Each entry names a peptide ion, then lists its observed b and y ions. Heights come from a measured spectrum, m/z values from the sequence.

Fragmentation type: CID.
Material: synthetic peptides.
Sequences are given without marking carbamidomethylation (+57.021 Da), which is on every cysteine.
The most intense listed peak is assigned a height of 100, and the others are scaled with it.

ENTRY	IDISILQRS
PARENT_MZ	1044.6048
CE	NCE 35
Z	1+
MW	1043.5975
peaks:
542.318 [1] b5+
703.410 [2] y6+
816.494 [100] y7+
939.562 [25] b8+

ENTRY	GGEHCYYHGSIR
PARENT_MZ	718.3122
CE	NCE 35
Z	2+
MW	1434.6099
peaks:
288.203 [3] y2+
352.626 [8] b6++
375.235 [4] y3+
381.152 [16] b4+
432.257 [33] y4+
502.688 [1] b8++
528.240 [11] y8++
541.182 [17] b5+
569.315 [40] y5+
574.714 [2] b10++
596.769 [100] y9++
631.256 [2] b11++
661.291 [6] y10++
689.802 [5] y11++
704.246 [17] b6+
732.379 [35] y6+
867.309 [21] b7+
895.442 [50] y7+
1004.368 [24] b8+
1055.473 [54] y8+
1061.389 [5] b9+
1148.421 [2] b10+
1192.532 [2] y9+
1261.505 [5] b11+

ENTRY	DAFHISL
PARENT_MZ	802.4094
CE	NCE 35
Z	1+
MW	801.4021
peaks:
469.277 [9] y4+
471.199 [54] b4+
584.283 [100] b5+
616.345 [4] y5+
671.315 [32] b6+
687.382 [5] y6+

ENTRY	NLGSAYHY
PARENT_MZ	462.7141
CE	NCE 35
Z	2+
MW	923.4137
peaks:
182.081 [7] y1+
228.134 [34] b2+
285.156 [7] b3+
319.140 [2] y2+
372.188 [9] b4+
405.693 [7] y7++
443.225 [2] b5+
482.203 [6] y3+
553.241 [8] y4+
606.288 [1] b6+
640.273 [9] y5+
697.294 [100] y6+
743.347 [6] b7+

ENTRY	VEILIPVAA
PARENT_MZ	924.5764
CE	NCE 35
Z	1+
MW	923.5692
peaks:
342.202 [13] b3+
357.213 [78] y4+
455.286 [41] b4+
470.297 [6] y5+
568.370 [100] b5+
583.381 [4] y6+
665.423 [3] b6+
696.465 [3] y7+
764.492 [24] b7+
835.529 [96] b8+

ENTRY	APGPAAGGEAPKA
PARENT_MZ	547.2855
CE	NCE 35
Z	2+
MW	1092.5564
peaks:
169.097 [3] b2+
218.150 [3] y2+
226.119 [22] b3+
315.203 [19] y3+
323.171 [5] b4+
386.240 [12] y4+
394.208 [6] b5+
434.730 [20] y10++
463.241 [42] y11++
465.246 [12] b6+
502.762 [8] b12++
511.767 [100] y12++
515.282 [6] y5+
522.267 [8] b7+
572.304 [7] y6+
579.289 [2] b8+
629.325 [39] y7+
700.362 [19] y8+
708.331 [16] b9+
771.400 [9] y9+
779.368 [42] b10+
868.452 [14] y10+
876.421 [3] b11+
925.474 [29] y11+

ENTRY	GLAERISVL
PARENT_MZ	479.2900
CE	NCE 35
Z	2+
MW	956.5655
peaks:
171.113 [12] b2+
231.170 [33] y2+
242.150 [7] b3+
318.202 [8] y3+
358.719 [3] y6++
364.208 [7] b7++
371.193 [6] b4+
394.237 [38] y7++
413.743 [100] b8++
431.286 [8] y4+
450.779 [13] y8++
527.294 [10] b5+
587.388 [14] y5+
640.378 [26] b6+
716.430 [19] y6+
727.410 [65] b7+
787.467 [54] y7+
826.478 [63] b8+

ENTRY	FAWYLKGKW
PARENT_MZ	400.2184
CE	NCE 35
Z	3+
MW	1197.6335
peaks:
205.097 [3] y1+
219.113 [17] b2+
390.214 [3] y3+
490.771 [100] y7++
518.309 [3] y4+
526.290 [82] y8++
631.393 [3] y5+
794.456 [2] y6+

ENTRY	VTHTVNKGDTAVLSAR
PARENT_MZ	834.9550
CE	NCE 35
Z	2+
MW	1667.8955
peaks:
333.188 [5] y3+
338.182 [7] b3+
419.233 [6] b8++
439.230 [14] b4+
445.241 [4] y9++
446.272 [16] y4+
476.746 [4] b9++
538.298 [20] b5+
545.341 [5] y5+
562.788 [5] b11++
566.309 [1] y11++
612.323 [5] b12++
615.844 [1] y12++
616.378 [11] y6+
652.341 [25] b6+
666.367 [18] y13++
712.381 [6] b14++
717.425 [65] y7+
734.897 [84] y14++
747.899 [2] b15++
780.436 [27] b7+
785.421 [29] y15++
889.474 [100] y9+
952.485 [41] b9+
1017.569 [36] y10+
1053.532 [1] b10+
1124.569 [10] b11+
1131.612 [92] y11+
1223.638 [10] b12+
1230.680 [46] y12+
1331.728 [39] y13+
1336.722 [6] b13+
1494.791 [4] b15+

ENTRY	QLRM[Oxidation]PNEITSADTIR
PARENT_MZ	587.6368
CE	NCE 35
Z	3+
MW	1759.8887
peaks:
175.119 [1] y1+
288.203 [2] y2+
331.677 [1] y6++
378.695 [2] b6++
382.201 [6] y7++
389.251 [7] y3+
438.743 [3] y8++
443.216 [20] b7++
499.758 [61] b8++
504.278 [22] y4+
545.286 [3] b4+
550.282 [30] b9++
560.286 [26] y10++
575.315 [41] y5+
608.812 [3] y11++
629.316 [3] b11++
662.347 [38] y6+
686.830 [4] b12++
737.354 [2] b13++
756.382 [2] b6+
760.380 [12] y13++
763.394 [100] y7+
793.896 [1] b14++
816.922 [1] y14++
876.479 [12] y8+
885.425 [7] b7+
998.509 [4] b8+
1005.521 [2] y9+

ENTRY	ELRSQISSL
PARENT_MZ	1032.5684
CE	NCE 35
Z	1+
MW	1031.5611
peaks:
399.235 [5] b3+
486.267 [2] b4+
614.326 [3] b5+
727.410 [3] b6+
790.442 [11] y7+
814.442 [4] b7+
901.474 [20] b8+
903.526 [100] y8+

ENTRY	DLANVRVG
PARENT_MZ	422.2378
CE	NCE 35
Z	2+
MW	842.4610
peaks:
175.108 [20] y2+
215.642 [2] y4++
229.118 [50] b2+
272.664 [2] y5++
300.155 [24] b3+
308.182 [4] y6++
331.209 [30] y3+
335.188 [4] b6++
364.724 [4] y7++
384.722 [19] b7++
414.198 [21] b4+
430.277 [22] y4+
513.267 [13] b5+
544.320 [49] y5+
615.357 [100] y6+
669.368 [21] b6+

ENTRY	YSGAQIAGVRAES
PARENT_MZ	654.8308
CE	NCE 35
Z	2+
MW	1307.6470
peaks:
251.103 [4] b2+
306.130 [4] y3+
308.124 [3] b3+
345.182 [2] y7++
379.161 [7] b4+
462.231 [66] y4+
465.754 [2] y9++
501.272 [1] y10++
502.270 [9] b10++
507.220 [16] b5+
529.783 [3] y11++
537.788 [13] b11++
561.299 [13] y5+
573.299 [13] y12++
602.309 [100] b12++
618.321 [79] y6+
620.304 [47] b6+
689.358 [99] y7+
691.341 [27] b7+
748.362 [8] b8+
802.442 [43] y8+
847.431 [35] b9+
930.500 [28] y9+
1001.537 [4] y10+
1003.532 [16] b10+
1058.559 [14] y11+
1074.569 [6] b11+
1145.591 [2] y12+

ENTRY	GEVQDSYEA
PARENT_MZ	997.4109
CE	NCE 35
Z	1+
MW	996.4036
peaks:
414.198 [2] b4+
529.225 [10] b5+
584.220 [4] y5+
616.257 [15] b6+
712.278 [12] y6+
779.321 [80] b7+
811.347 [11] y7+
908.363 [100] b8+